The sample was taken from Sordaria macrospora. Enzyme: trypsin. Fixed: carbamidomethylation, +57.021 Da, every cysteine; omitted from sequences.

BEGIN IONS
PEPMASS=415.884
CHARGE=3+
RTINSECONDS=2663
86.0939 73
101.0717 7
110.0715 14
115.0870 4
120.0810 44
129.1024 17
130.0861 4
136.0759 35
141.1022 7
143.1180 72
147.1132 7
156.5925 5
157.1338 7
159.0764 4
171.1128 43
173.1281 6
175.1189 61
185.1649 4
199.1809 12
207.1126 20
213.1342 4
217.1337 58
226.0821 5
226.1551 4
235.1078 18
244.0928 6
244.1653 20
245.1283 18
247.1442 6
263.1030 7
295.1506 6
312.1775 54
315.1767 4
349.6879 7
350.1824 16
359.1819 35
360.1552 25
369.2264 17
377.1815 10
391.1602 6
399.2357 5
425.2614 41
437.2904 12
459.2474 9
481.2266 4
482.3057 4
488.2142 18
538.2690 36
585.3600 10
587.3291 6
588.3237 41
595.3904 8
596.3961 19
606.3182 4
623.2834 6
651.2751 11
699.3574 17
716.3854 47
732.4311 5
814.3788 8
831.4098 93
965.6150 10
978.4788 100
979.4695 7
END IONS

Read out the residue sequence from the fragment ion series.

Precursor record: m/z 415.884 | charge 3+ | neutral mass 1244.630 Da.

y series, C-terminal end first, starting from the mass of water plus a proton (19.018):
y1 175.1189: +156.1011 = R
y2 312.1775: +137.0586 = H
y3 425.2614: +113.0839 = L/I
y4 588.3237: +163.0623 = Y
y5 716.3854: +128.0617 = Q
y6 831.4098: +115.0244 = D
y7 978.4788: +147.0690 = F
MH+ - last y ion: 267.16 = a stretch that the mass alone does not identify

Together the steps give <gap 267.16>FDQYLHR, with each open stretch written as its mass. Leu and Ile weigh the same, so both are written L.

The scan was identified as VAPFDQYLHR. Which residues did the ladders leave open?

267.16: VAP, 267.158 by calculation
Total: 1244.630 Da calculated, 1244.630 Da from the precursor.

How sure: firm, 99%
Assignments:
101.0717,imm(Q)
110.0715,imm(H)
120.0810,imm(F)
136.0759,imm(Y)
143.1180,a2
156.5925,y2(2+)
171.1128,b2
175.1189,y1
213.1342,y3(2+)
217.1337,int. PF-28
235.1078,int. FD-28
244.0928,int. DQ
245.1283,int. PF
263.1030,int. FD
295.1506,y2-17
312.1775,y2
350.1824,y5-17(2+)
359.1819,y8(3+)
360.1552,int. PFD
391.1602,int. FDQ
425.2614,y3
481.2266,y7-17(2+)
488.2142,int. PFDQ
538.2690,y8(2+)
588.3237,y4
651.2751,int. PFDQY
699.3574,y5-17
716.3854,y5
814.3788,y6-17
831.4098,y6
978.4788,y7